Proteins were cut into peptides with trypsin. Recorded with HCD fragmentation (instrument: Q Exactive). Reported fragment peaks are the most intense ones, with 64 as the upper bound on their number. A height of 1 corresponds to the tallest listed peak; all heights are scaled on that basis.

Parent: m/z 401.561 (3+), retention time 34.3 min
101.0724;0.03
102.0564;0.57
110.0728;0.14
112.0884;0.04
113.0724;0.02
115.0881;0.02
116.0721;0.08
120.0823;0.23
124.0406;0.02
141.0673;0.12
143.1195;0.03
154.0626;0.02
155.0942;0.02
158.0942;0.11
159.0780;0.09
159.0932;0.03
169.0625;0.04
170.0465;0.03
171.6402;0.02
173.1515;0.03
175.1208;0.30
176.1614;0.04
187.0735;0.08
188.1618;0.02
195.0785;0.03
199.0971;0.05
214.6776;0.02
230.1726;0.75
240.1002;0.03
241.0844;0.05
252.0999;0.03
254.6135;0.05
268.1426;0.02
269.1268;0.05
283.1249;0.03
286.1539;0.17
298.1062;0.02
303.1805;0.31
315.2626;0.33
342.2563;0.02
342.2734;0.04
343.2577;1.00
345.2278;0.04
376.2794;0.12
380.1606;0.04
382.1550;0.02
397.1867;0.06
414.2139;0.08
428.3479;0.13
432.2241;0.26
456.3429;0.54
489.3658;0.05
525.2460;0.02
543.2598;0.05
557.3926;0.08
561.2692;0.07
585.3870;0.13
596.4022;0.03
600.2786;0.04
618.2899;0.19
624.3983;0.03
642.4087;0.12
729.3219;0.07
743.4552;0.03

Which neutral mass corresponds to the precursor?
1201.661 Da, which is the difference m/z − 1.00728 multiplied by 3.

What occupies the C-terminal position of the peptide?
Arginine, R.

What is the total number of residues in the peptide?
8 amino acid residues.

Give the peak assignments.
101.0724 Imm-Q
102.0564 Imm-E
112.0884 Imm-R-NH3
158.0942 y(1)-NH3
159.0780 int. EG-CO
169.0625 int. EG-H2O
175.1208 y(1)
187.0735 int. EG
230.1726 cleaved tag
286.1539 y(2)-NH3
303.1805 y(2)
315.2626 a(1)
343.2577 b(1)
414.2139 y(3)-H2O
428.3479 a(2)
432.2241 y(3)
456.3429 b(2)
543.2598 y(4)-H2O
557.3926 a(3)
561.2692 y(4)
585.3870 b(3)
600.2786 y(5)-H2O
618.2899 y(5)
624.3983 b(4)-H2O
642.4087 b(4)
729.3219 y(6)-H2O

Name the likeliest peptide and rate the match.
[TMT6plex]-LLEGEEQR
Match confidence: 99%